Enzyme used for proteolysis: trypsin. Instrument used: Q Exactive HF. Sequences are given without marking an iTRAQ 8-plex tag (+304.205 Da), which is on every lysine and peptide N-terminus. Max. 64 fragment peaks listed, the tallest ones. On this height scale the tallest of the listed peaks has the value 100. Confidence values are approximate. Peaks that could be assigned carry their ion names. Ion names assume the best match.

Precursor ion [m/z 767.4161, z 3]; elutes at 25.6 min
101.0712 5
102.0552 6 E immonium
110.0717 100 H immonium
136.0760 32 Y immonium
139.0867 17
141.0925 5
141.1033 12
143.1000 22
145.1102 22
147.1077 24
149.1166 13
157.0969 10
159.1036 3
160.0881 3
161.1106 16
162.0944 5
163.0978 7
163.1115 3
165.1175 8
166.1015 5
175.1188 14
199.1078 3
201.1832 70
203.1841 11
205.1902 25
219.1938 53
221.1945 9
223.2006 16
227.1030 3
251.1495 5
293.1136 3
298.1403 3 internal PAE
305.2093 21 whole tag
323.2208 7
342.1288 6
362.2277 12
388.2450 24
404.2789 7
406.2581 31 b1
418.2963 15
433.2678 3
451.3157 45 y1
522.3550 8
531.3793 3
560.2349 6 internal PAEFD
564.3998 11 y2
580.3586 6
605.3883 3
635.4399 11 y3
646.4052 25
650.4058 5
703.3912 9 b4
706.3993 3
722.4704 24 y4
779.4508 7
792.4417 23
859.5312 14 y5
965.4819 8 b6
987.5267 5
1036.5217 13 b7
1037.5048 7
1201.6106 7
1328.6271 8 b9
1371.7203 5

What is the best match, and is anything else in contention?
1. TPAEFDAYELHSAIK, probability 0.99

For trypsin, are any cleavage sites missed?
No site was missed.

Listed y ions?
y1, y2, y3, y4 and y5.

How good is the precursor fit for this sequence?
Error -2.0 ppm vs. calculated m/z 767.4176.

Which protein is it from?
Annexin (A0A3Q1F792), residues 277 to 291.